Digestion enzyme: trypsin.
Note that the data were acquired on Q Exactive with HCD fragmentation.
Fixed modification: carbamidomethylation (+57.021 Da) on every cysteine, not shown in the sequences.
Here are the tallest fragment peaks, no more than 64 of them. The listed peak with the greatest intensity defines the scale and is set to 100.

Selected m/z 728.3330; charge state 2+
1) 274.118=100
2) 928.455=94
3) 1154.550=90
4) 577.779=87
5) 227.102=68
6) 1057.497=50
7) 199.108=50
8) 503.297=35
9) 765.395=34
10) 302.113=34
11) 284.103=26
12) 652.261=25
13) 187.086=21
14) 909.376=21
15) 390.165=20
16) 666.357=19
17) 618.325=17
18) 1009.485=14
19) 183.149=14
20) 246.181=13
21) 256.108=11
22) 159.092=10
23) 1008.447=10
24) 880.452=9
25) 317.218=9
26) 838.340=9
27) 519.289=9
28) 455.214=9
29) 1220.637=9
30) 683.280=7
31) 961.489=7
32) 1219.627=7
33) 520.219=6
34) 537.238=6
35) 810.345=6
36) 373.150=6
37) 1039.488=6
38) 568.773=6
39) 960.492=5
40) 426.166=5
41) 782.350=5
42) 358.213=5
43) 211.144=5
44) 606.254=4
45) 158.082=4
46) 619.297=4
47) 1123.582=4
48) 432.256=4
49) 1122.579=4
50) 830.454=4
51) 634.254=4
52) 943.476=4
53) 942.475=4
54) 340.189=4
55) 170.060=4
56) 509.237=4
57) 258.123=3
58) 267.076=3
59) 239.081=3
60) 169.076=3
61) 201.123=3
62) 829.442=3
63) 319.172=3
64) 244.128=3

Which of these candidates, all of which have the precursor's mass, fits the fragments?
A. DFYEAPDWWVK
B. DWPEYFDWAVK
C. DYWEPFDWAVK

It is B, DWPEYFDWAVK.

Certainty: 0.99
Fragment ions:
y2	246.181
y3	317.218
y4	503.297
y5	618.325
y6	765.395
y7	928.455
y8	1057.497
y9	1154.550
y9²⁺	577.779
b2	302.113
b6	838.340
y8-H2O	1039.488
y9-H2O²⁺	568.773
b2-H2O	284.103
a2	274.118
a6	810.345
int. PE-CO	199.108
int. PE	227.102
int. WA	258.123
int. DWA	373.150
int. PEY	390.165
int. YFD	426.166
int. FDWA	520.219
int. PEYF	537.238
int. PEYFD	652.261
W immonium	159.092